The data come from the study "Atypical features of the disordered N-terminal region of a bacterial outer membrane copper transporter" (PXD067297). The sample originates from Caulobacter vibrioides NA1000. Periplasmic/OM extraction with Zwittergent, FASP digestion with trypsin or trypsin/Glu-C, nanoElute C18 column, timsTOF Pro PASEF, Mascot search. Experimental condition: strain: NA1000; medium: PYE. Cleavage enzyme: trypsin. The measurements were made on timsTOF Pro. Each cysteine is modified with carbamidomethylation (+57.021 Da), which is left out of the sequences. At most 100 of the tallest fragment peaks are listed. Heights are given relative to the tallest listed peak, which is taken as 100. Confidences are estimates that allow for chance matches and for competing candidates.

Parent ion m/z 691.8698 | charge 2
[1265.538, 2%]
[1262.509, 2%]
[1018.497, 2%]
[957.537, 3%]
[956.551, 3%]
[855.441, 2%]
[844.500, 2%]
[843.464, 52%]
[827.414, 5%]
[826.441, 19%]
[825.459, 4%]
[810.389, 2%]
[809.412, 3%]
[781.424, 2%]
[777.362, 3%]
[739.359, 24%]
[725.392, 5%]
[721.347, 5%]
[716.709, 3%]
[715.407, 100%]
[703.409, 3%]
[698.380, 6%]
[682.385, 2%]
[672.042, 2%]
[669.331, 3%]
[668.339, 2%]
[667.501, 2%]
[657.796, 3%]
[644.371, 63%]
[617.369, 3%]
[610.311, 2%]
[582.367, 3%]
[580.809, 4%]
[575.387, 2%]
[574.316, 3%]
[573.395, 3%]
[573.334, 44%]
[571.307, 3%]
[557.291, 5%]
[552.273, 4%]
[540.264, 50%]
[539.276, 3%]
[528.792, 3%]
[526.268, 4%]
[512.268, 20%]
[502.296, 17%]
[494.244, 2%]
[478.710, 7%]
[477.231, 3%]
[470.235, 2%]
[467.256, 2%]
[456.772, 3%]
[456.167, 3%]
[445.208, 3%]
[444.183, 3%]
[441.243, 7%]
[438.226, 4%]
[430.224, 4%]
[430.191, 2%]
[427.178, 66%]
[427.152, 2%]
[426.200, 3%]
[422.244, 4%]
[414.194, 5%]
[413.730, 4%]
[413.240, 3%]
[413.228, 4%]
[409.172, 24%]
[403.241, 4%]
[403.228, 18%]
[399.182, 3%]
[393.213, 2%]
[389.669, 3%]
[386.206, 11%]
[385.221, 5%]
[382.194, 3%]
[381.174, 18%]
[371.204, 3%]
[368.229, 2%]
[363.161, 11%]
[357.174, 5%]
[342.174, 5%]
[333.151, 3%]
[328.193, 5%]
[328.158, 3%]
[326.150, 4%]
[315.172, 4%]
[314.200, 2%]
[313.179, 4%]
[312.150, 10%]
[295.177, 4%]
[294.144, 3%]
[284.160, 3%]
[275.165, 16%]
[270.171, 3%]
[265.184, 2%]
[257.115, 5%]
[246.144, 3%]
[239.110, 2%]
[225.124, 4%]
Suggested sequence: (-17.03)-QISDLQAAAVQGAK
Posterior probability: 0.99
Mods: cyclisation to pyroglutamate on the N-terminus; Formula: C59H99N17O21; Theoretical neutral mass: 1381.7201 Da; Error: +3.5 ppm; Bonds covered: 9 of 13; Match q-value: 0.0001; Protein: Inositol ABC transporter, periplasmic inositol-binding protein IbpA (ibpA, A0A0H3C834); Protein's organism: Caulobacter vibrioides; Neutral mass: 1381.725 Da; Order not shown by the fragments: Q1-I2, Q11-K14
Matched peaks:
* 225.124 = b2
* 284.160 = a3
* 294.144 = b3-H2O
* 312.150 = b3
* 342.174 = internal QAAA
* 357.174 = internal DLQ
* 385.221 = y4-H2O
* 386.206 = y4-NH3
* 399.182 = a4
* 403.228 = y4
* 409.172 = b4-H2O
* 427.178 = b4
* 502.296 = y5
* 512.268 = a5
* 540.264 = b5
* 573.334 = y6
* 644.371 = y7
* 698.380 = y8-NH3
* 715.407 = y8
* 721.347 = b7-H2O
* 739.359 = b7
* 810.389 = b8
* 826.441 = y9-NH3
* 843.464 = y9
* 956.551 = y10